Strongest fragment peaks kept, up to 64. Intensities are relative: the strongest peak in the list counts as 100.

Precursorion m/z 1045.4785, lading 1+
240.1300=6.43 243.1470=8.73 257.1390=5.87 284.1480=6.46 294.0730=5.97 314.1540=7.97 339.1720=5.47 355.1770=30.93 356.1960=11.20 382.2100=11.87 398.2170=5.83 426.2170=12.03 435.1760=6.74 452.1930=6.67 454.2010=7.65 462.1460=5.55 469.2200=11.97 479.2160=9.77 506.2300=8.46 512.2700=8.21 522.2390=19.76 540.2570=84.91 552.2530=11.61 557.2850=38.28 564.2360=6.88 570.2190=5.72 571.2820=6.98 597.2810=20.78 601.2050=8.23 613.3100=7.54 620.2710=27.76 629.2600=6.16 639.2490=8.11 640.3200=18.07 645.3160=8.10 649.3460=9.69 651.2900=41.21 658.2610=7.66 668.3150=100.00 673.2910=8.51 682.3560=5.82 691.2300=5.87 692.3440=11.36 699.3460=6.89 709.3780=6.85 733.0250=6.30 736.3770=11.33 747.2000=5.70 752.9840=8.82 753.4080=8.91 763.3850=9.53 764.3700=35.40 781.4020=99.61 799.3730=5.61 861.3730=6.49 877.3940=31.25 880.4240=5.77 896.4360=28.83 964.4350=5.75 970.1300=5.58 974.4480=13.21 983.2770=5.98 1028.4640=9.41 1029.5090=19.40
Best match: APWANQIDM (prob. 99%)
Modified residues: none; Formula: C46H68N12O14S; Theoretical neutral mass: 1044.4699 Da; Error: +1.3 ppm; Cleavages seen: 8 of 8; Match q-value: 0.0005; Observed mass: 1044.471 Da; Residues whose order the peaks leave open: none
Labelled peaks: [(506.2300, "y4"), (620.2710, "y5 +N"), (877.3940, "y7 +WA"), (974.4480, "y8 +P"), (355.1770, "b3 +APW"), (426.2170, "b4 +A"), (540.2570, "b5 +N"), (668.3150, "b6 +Q"), (781.4020, "b7 +I"), (896.4360, "b8 +D"), (673.2910, "y6-H2O"), (522.2390, "b5-H2O"), (651.2900, "b6-NH3"), (763.3850, "b7-H2O"), (764.3700, "b7-NH3"), (398.2170, "a4"), (512.2700, "a5"), (640.3200, "a6"), (753.4080, "a7"), (1028.4640, "parent-NH3"), (356.1960, "internal NQI"), (469.2200, "internal PWAN"), (597.2810, "internal PWANQ")]

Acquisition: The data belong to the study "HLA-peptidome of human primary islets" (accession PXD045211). The specimen is from Homo sapiens. Sample details: material: pancreatic islets; clinical group: non-diabetic donor; treatment: none (untreated); extract: HLA class I-bound peptides (W6/32 immunoprecipitation). The analysis was done without digesting the sample with a protease. Instrument of acquisition: timsTOF SCP.